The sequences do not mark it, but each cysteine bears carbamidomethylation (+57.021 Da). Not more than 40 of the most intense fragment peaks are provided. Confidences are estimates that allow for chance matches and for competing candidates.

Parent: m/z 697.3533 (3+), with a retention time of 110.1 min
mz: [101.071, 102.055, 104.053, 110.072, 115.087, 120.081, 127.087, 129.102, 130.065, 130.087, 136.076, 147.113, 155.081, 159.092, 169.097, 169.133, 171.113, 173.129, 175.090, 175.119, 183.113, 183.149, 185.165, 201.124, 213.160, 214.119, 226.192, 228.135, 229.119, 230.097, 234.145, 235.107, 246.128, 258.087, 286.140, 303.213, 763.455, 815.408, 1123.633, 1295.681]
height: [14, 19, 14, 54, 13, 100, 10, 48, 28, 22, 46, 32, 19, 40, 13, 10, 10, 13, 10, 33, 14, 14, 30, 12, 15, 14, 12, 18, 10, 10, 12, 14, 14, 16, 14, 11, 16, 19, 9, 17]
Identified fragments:
y1 147.113
y8 815.408
y1-H2O 129.102
y1-NH3 130.087
immonium E 102.055
immonium H 110.072
immonium W 159.092
Ranked matches:
1. HLELEWTVGPIPVGDGWGK	0.60
Neutral mass: 2089.038 Da

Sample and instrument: Taxonomy: Felis catus. Recorded for this sample: material: brain tissue; health: healthy. The digestion used trypsin. Acquisition: HCD on Q Exactive HF.